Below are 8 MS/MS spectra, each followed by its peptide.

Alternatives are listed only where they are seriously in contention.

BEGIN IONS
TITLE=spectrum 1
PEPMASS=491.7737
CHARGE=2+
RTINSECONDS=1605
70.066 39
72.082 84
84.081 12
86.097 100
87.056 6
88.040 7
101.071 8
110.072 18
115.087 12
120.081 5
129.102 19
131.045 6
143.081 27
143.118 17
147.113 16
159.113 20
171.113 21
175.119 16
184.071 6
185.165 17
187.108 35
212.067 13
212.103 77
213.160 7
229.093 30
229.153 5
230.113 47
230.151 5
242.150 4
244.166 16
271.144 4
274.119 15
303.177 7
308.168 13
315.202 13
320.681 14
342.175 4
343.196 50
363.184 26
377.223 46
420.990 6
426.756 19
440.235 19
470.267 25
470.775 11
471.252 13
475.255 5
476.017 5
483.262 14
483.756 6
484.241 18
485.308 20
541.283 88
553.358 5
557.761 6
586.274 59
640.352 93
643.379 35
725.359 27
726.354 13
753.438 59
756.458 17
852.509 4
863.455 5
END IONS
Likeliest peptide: (+43.01)-SVLVTHQR
Estimated probability: 99%
Monoisotopic mass: 981.5356 Da
Error: -2.8 ppm
Residues the ladder does not order: none
What each peak is: {"y1+": 175.119, "y2+": 303.177, "y3+": 440.235, "y4+": 541.283, "y4++": 271.144, "y5+": 640.352, "y5++": 320.681, "y6+": 753.438, "y6++": 377.223, "y7+": 852.509, "y7++": 426.756, "b1+": 131.045, "b2+": 230.113, "b3+": 343.196, "b2-H2O+": 212.103, "a3+": 315.202, "p-NH3++": 483.262, "VL-CO internal": 185.165, "VL internal": 213.160, "imm(V)": 72.082, "imm(L/I)": 86.097, "imm(Q)": 101.071, "imm(H)": 110.072}

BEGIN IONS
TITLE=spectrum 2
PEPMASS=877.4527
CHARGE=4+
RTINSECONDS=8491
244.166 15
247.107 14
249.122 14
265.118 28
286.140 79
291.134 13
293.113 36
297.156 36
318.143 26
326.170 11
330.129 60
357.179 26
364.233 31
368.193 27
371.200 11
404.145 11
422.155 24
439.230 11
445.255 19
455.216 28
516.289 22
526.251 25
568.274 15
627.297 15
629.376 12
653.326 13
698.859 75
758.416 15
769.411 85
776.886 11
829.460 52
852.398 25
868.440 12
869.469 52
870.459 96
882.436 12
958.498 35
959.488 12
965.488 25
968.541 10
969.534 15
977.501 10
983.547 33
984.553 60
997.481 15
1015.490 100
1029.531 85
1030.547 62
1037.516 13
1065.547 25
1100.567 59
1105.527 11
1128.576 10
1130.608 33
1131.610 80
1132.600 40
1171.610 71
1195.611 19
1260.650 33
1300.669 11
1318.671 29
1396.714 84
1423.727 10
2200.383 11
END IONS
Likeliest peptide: LAEVERLLWEMRARDLGAPQAAAEAELAAAQR with an M+1 precursor
Estimated probability: 85%
Monoisotopic mass: 3504.8260 Da
From protein: Laminin subunit alpha-5 (LAMA5, O15230)
Residues the ladder does not order: A2-A18, P19-Q20, A29-R32
What each peak is: {"y4+": 445.255, "y5+": 516.289, "y6+": 629.376, "y7+": 758.416, "y8+": 829.460, "y9+": 958.498, "y10+": 1029.531, "y11+": 1100.567, "y12+": 1171.610, "y14+": 1396.714, "y14++": 698.859, "y31+++": 1131.610, "y7-NH3++": 371.200, "y18-NH3++": 868.440, "DLG internal": 286.140, "APQ internal": 297.156, "EAE internal": 330.129, "DLGA internal": 357.179, "APQA internal": 368.193, "PQAAA internal": 439.230, "PQAAAE internal": 568.274}

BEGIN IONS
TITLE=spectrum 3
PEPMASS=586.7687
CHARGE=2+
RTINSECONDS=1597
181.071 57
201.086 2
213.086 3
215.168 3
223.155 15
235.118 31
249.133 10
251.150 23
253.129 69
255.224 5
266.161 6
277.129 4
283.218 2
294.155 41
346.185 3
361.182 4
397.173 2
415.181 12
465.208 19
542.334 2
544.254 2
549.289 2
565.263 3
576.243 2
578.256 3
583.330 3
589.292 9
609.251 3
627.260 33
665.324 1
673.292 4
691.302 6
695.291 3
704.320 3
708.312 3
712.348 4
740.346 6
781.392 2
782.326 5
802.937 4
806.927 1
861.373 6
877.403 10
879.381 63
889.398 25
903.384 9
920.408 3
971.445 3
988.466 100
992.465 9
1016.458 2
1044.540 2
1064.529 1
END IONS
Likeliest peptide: (+43.01)-HLPSTEPDPH
Estimated probability: 99%
Monoisotopic mass: 1171.5258 Da
Error: -2.5 ppm
From protein: Heterogeneous nuclear ribonucleoprotein U-like protein 1 (HNRNPUL1, Q9BUJ2)
Residues the ladder does not order: T5-E6, P7-D8, P9-H10
What each peak is: {"y2+": 253.129, "y4+": 465.208, "y6+": 695.291, "y7+": 782.326, "y8+": 879.381, "y9+": 992.465, "b1+": 181.071, "b2+": 294.155, "b8+": 920.408, "y2-H2O+": 235.118, "y5-H2O+": 576.243, "y8-H2O+": 861.373, "a2+": 266.161, "p-NH3++": 578.256, "PD internal": 213.086, "PSTE internal": 415.181, "PSTEPD internal": 627.260}

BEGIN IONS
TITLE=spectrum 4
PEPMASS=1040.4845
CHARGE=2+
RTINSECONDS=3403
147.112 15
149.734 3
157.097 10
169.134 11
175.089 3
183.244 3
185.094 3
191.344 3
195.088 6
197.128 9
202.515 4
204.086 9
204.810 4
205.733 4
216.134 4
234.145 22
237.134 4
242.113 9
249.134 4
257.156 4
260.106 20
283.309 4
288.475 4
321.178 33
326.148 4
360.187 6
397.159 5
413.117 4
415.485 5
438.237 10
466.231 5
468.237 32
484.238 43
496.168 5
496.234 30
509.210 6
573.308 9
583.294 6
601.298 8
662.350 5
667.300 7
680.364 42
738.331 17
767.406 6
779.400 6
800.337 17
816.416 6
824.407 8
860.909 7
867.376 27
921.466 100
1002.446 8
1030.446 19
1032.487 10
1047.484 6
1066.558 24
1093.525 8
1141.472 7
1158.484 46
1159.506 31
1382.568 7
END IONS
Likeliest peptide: VC(+57.02)VHGNAEYQPGSPVYSSK with an M+1 precursor
Estimated probability: 90%
Monoisotopic mass: 2077.9527 Da
From protein: Mucin-2 (MUC2, Q02817)
Residues the ladder does not order: V1-C2, G5-N6, P14-V15
What each peak is: {"y1+": 147.112, "y2+": 234.145, "y3+": 321.178, "y4+": 484.238, "y6+": 680.364, "y7+": 767.406, "y8+": 824.407, "y9+": 921.466, "y16++": 860.909, "b2+": 260.106, "b4+": 496.234, "b6+": 667.300, "b7+": 738.331, "b8+": 867.376, "b9+": 1030.446, "b10+": 1158.484, "y2-H2O+": 216.134, "y4-H2O+": 466.231, "y6-H2O+": 662.350, "y10-NH3+": 1032.487, "b10-NH3+": 1141.472, "b13-NH3+": 1382.568, "a4+": 468.237, "a9+": 1002.446, "SP-CO internal": 157.097, "PV-CO internal": 169.134, "SP internal": 185.094, "HG internal": 195.088, "PV internal": 197.128, "VH internal": 237.134, "PGS internal": 242.113, "PGSPV internal": 438.237, "PGSPVY internal": 601.298}

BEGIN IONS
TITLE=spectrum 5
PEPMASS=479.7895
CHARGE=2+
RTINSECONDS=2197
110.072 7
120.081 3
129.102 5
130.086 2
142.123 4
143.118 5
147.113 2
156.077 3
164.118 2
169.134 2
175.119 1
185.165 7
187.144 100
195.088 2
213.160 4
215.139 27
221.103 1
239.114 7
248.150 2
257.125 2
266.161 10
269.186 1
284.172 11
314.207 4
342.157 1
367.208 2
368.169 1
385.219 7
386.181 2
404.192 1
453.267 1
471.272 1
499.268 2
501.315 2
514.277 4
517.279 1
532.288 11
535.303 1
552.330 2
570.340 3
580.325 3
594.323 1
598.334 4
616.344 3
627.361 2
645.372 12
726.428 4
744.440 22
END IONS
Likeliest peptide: TIVLFTHK
Estimated probability: 99%
Monoisotopic mass: 957.5648 Da
Error: -0.3 ppm
From protein: GTPase IMAP family member 2 (GIMAP2, Q9UG22)
Residues the ladder does not order: T1-I2
What each peak is: {"y1+": 147.113, "y2+": 284.172, "y3+": 385.219, "y4+": 532.288, "y5+": 645.372, "y6+": 744.440, "b2+": 215.139, "b3+": 314.207, "y1-H2O+": 129.102, "y1-NH3+": 130.086, "y2-H2O+": 266.161, "y3-H2O+": 367.208, "y4-H2O+": 514.277, "y5-H2O+": 627.361, "y6-H2O+": 726.428, "a2+": 187.144, "p-NH3++": 471.272, "IV-CO internal": 185.165, "IV internal": 213.160, "TH-H2O internal": 221.103, "TH internal": 239.114, "FTH-H2O internal": 368.169, "FTH internal": 386.181, "LFTH internal": 499.268, "imm(H)": 110.072, "imm(F)": 120.081}

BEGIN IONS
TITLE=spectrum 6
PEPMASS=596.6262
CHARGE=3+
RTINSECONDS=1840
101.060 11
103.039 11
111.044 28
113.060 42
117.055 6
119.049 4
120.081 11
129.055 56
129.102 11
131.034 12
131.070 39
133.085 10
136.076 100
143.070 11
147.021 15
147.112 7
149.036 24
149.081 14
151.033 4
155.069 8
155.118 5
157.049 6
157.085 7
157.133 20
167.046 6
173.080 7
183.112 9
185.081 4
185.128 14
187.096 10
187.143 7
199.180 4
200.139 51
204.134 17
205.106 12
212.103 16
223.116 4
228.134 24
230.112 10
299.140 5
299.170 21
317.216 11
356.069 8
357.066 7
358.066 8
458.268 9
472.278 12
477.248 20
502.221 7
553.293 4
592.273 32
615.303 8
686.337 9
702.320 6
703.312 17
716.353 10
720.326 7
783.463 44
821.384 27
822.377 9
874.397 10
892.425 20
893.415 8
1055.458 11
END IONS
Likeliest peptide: NLGTALYYATQN(+0.98)C(+57.02)LGK
Estimated probability: 98%
Monoisotopic mass: 1786.8560 Da
Error: +0.4 ppm
From protein: Apolipoprotein F (APOF, Q13790)
Residues the ladder does not order: N1-L2, G3-Y8
What each peak is: {"y1+": 147.112, "y2+": 204.134, "y3+": 317.216, "y4+": 477.248, "y5+": 592.273, "y6+": 720.326, "y7+": 821.384, "y8+": 892.425, "b2+": 228.134, "y1-H2O+": 129.102, "y6-NH3+": 703.312, "y8-H2O+": 874.397, "b6-NH3+": 553.293, "b7-NH3+": 716.353, "a2+": 200.139, "GTA-H2O internal": 212.103, "GTA internal": 230.112, "imm(Y)": 136.076}

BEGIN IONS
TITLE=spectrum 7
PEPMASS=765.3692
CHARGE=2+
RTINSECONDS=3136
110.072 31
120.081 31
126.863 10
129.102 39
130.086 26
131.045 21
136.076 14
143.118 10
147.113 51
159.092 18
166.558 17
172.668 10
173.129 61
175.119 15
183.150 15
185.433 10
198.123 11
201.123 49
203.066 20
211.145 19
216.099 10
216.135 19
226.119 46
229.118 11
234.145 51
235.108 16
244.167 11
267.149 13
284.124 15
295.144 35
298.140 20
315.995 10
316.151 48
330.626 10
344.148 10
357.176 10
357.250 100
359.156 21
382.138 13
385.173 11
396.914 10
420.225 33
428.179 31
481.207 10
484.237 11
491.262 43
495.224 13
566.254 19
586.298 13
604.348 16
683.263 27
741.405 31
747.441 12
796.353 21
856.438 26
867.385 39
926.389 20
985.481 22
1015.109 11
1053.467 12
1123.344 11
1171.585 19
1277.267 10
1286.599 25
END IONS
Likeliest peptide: (+43.01)-SIDSVEDHLAWSK
Estimated probability: 99%
Monoisotopic mass: 1528.7158 Da
Error: +5.3 ppm
From protein: Peroxiredoxin-6 (PRDX6, P30041)
Residues the ladder does not order: S4-V5
What each peak is: {"y1+": 147.113, "y2+": 234.145, "y3+": 420.225, "y4+": 491.262, "y5+": 604.348, "y6+": 741.405, "y7+": 856.438, "y8+": 985.481, "y10+": 1171.585, "y10++": 586.298, "y11+": 1286.599, "b1+": 131.045, "b3+": 359.156, "b8+": 926.389, "y1-H2O+": 129.102, "y1-NH3+": 130.086, "y8-H2O++": 484.237, "b2-H2O+": 226.119, "b4-H2O+": 428.179, "a2+": 216.135, "IDS-H2O internal": 298.140, "IDS internal": 316.151, "VED internal": 344.148, "EDH internal": 382.138, "VEDH internal": 481.207, "EDHL internal": 495.224, "imm(H)": 110.072, "imm(W)": 159.092}

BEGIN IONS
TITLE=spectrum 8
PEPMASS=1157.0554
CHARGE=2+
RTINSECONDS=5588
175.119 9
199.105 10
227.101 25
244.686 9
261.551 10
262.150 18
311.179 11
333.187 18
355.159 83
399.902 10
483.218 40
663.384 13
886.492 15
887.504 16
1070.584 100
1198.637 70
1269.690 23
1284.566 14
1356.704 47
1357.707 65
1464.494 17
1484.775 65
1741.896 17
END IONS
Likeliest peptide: SEPEQQEGASAGAPSPTLELASR with an M+1 precursor
Estimated probability: 90%
Monoisotopic mass: 2311.0928 Da
From protein: BTB/POZ domain-containing protein KCTD12 (KCTD12, Q96CX2)
Residues the ladder does not order: S1-E7, G8-A9, G12-A13, P14-S15, P16-L20
What each peak is: {"y1+": 175.119, "y2+": 262.150, "y3+": 333.187, "y8+": 886.492, "y10+": 1070.584, "y12+": 1198.637, "y13+": 1269.690, "y14+": 1356.704, "y16+": 1484.775, "PT internal": 199.105, "EP internal": 227.101, "PEQ internal": 355.159, "PEQQ internal": 483.218, "y14+ 13C": 1357.707}

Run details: Sample species: Homo sapiens. Method used for fragmentation: HCD.